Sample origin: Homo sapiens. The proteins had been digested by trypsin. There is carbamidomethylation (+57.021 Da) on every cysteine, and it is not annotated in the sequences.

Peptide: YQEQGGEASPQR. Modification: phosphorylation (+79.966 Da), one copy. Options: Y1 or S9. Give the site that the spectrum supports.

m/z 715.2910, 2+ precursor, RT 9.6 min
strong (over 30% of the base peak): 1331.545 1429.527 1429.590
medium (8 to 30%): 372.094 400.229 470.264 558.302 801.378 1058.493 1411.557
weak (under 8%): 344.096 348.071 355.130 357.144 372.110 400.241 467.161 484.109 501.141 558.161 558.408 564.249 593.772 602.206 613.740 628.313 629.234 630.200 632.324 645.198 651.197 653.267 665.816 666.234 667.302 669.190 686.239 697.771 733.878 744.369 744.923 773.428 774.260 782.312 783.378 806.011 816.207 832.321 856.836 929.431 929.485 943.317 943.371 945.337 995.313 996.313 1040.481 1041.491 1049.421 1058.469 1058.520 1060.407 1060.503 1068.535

What is seen for y5 at 558.302, y8 at 801.378 and y10 at 1058.493 fits Y1 and does not fit S9. The position is Y1, as in Y(+79.97)QEQGGEASPQR.

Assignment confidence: 99%
Ion assignments: {"a2": 344.096, "b2": 372.094, "y3": 400.229, "b3-NH3": 484.109, "b3": 501.141, "y5": 558.302, "y11²⁺": 593.772, "b5-NH3": 669.190, "y7": 744.369, "y8-H2O": 783.378, "y8": 801.378, "y9": 929.431, "b8": 943.317, "y10-H2O": 1040.481, "y10-H2O M+1": 1041.491, "y10": 1058.493}